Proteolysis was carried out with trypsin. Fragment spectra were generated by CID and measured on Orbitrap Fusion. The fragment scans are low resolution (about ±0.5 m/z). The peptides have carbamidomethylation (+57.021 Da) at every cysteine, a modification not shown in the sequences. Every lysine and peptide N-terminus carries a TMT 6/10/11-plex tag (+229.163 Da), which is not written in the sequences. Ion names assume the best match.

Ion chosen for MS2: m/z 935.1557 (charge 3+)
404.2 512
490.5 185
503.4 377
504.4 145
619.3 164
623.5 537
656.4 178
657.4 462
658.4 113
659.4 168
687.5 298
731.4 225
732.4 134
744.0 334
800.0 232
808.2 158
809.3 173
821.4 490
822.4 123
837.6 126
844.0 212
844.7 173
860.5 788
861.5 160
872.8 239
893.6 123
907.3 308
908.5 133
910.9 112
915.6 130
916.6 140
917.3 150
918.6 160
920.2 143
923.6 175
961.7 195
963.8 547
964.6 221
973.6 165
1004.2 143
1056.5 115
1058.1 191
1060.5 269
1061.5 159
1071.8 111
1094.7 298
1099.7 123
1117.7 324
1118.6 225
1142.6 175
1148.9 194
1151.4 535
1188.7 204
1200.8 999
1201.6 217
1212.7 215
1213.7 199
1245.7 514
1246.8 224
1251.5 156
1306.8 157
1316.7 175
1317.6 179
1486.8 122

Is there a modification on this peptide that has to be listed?
No, none.

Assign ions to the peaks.
404.2 (y(3)), 503.4 (y(4)), 731.4 (y(6)), 860.5 (y(7)), 973.6 (y(8)), 1060.5 (y(9)), 1117.7 (y(10)), 1188.7 (y(11)), 1317.6 (y(12)), 659.4 (y(12)++), 619.3 (b(3)), 821.4 (b(5)), 1245.7 (b(9)), 623.5 (b(9)++), 1316.7 (b(10)), 1486.8 (b(12)), 744.0 (b(12)++), 844.0 (b(14)++), 872.8 (b(15)++), 1094.7 (b(19)++), 1151.4 (b(20)++), 1200.8 (b(21)++), 963.8 (b(17)-H2O++), 504.4 (y(4) 13C), 822.4 (b(5) 13C), 861.5 (y(7) 13C), 1061.5 (y(9) 13C), 1246.8 (b(9) 13C)

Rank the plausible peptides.
  FLEMANPNVAGLEAGSIEDIVTQR, 99%

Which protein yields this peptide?
Microtubule-actin cross-linking factor 1, isoforms 1/2/3/4/5 (MACF1, Q9UPN3), residues 3244 to 3267.